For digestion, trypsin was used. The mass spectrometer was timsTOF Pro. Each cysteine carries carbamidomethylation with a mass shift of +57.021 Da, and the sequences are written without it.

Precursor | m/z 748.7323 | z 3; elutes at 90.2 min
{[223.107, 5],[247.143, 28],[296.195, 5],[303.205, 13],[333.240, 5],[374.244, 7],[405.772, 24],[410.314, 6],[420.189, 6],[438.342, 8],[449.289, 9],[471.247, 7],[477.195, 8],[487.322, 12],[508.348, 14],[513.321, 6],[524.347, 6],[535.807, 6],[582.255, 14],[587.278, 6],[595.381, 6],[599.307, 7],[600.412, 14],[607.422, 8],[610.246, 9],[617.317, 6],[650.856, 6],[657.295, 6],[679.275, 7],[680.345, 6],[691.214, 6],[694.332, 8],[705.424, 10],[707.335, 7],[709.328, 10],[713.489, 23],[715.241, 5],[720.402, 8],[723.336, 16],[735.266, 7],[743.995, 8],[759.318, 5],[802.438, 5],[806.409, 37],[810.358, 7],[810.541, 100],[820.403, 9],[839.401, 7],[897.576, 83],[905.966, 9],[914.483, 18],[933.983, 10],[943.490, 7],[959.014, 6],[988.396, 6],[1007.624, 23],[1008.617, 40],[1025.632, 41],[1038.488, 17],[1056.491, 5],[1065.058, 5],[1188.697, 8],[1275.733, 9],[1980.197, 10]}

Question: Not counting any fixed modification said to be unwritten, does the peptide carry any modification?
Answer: Nope.

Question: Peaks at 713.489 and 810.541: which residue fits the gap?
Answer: It works out to 97.052, which fits proline (P) (residue mass 97.053).

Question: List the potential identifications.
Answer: VFIGPEYYSYQSPLILAVGK
P(correct): 99%
Also possible: -

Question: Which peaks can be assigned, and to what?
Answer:
- y3 +VGK, 303.205
- y4 +A, 374.244
- y5 +L, 487.322
- y6 +I, 600.412
- y7 +L, 713.489
- y8 +P, 810.541
- y8++, 405.772
- y9 +S, 897.576
- y9++, 449.289
- y10 +Q, 1025.632
- y10++, 513.321
- y11 +Y, 1188.697
- y12 +S, 1275.733
- y16++, 914.483
- b2 +VF, 247.143
- b7, 806.409
- b9 +YS, 1056.491
- y10-H2O, 1007.624
- y10-NH3, 1008.617
- y16-NH3++, 905.966
- y17-H2O++, 933.983
- b9-H2O, 1038.488
- internal-PLILA, 508.348

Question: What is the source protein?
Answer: Hemopexin (hpxb, A0A8C1ZVV5, Cyprinus carpio), residues 459 to 478 (not unique: other genes encoding it, 1).

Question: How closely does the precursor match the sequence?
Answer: Computed m/z 748.7365, giving -5.7 ppm error.

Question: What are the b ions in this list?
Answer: b2, b7 and b9.

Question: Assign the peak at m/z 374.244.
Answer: It is y4 at m/z 374.244: the last 4 residues (AVGK), charge 1+.